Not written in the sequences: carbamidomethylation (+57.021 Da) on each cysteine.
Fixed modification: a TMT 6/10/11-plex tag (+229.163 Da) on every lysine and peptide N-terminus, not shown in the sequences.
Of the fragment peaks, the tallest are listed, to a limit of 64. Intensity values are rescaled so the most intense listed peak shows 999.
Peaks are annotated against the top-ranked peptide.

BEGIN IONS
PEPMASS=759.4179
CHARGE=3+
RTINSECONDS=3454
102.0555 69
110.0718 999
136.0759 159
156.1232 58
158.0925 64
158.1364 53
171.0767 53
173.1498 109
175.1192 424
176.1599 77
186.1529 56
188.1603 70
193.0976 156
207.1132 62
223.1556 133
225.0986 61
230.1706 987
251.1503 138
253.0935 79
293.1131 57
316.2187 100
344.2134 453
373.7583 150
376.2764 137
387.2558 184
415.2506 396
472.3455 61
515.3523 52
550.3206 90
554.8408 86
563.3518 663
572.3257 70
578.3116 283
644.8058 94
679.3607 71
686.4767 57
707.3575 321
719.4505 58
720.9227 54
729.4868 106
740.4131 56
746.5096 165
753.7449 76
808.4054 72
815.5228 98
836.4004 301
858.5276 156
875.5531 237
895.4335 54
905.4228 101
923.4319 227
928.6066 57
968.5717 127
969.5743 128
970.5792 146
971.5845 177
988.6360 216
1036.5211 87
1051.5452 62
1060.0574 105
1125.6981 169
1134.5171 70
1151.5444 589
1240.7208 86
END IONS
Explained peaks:
y1 175.12
y4 746.51
y4²⁺ 373.76
y5 875.55
y6 988.64
y7 1125.70
y7²⁺ 563.35
y8 1240.72
y10²⁺ 720.92
b1 344.21
b2 415.25
b3 578.31
b4 707.36
b5 836.40
b6 923.43
b7 1036.52
b8 1151.54
b9²⁺ 644.81
y1-NH3 158.09
y2-NH3 515.35
y4-NH3 729.49
y5-NH3 858.53
y7-NH3²⁺ 554.84
b6-H2O 905.42
b8-NH3 1134.52
a1 316.22
a2 387.26
a3 550.32
a4 679.36
a5 808.41
a6 895.43
p-NH3³⁺ 753.74
internal HL-CO 223.16
internal DH-CO 225.10
internal HL 251.15
internal DH 253.09
internal YE 293.11
immonium E 102.06
immonium H 110.07
immonium Y 136.08
whole tag 230.17
Call: NAYEESLDHLETLKR
Probability: 0.99
Modifications: only the fixed ones
Formula: C94[13C]8H164N24[15N]2O32
Explained intensity: 81%
Bonds covered: 12 of 14
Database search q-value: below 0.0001
Observed mass: 2275.232 Da
Residues whose order the peaks leave open: T12-K14

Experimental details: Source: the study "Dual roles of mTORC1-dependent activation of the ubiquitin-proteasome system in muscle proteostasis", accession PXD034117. Biological source: Mus musculus. Recorded for this sample: material: skeletal muscle. Cleavage enzyme: trypsin. MS used: Q Exactive HF.